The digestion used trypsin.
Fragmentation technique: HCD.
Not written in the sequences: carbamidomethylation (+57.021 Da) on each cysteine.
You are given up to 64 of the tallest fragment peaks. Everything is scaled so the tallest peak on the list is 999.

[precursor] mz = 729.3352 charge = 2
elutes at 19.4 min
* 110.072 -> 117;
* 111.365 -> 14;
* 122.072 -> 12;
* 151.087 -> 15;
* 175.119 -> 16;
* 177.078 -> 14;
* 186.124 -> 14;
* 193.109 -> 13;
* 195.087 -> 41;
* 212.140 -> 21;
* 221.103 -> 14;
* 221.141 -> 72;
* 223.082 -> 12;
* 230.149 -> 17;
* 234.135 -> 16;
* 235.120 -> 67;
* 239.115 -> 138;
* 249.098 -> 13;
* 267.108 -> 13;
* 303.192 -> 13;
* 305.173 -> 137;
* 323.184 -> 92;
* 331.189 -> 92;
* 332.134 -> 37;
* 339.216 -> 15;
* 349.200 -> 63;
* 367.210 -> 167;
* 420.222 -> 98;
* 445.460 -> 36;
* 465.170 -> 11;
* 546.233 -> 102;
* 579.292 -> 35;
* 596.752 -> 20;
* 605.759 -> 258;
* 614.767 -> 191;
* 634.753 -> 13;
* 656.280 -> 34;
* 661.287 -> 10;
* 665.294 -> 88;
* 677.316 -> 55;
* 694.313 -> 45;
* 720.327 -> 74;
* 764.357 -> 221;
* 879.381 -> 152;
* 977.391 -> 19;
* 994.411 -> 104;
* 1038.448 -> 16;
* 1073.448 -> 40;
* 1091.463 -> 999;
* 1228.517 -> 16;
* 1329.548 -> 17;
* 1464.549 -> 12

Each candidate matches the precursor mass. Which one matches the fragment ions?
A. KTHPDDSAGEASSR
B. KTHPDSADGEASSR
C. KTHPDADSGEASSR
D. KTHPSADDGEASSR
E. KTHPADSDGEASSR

Option A.

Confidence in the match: 0.99
Ion assignments: imm. H at 110.072 | y1 at 175.119 | b2-H2O at 212.140 | int. TH-H2O at 221.103 | b2 at 230.149 | int. HP at 235.120 | int. TH at 239.115 | a3 at 339.216 | b3-H2O at 349.200 | b3 at 367.210 | y4 at 420.222 | int. HPDD at 465.170 | y11 2+ at 546.233 | b5 at 579.292 | y12-H2O 2+ at 605.759 | y12 2+ at 614.767 | y13-H2O 2+ at 656.280 | y13 2+ at 665.294 | y7 at 677.316 | b6 at 694.313 | p-H2O 2+ at 720.327 | y8 at 764.357 | y9 at 879.381 | y10-NH3 at 977.391 | y10 at 994.411 | b10 at 1038.448 | y11-H2O at 1073.448 | y11 at 1091.463 | y12 at 1228.517 | y13 at 1329.548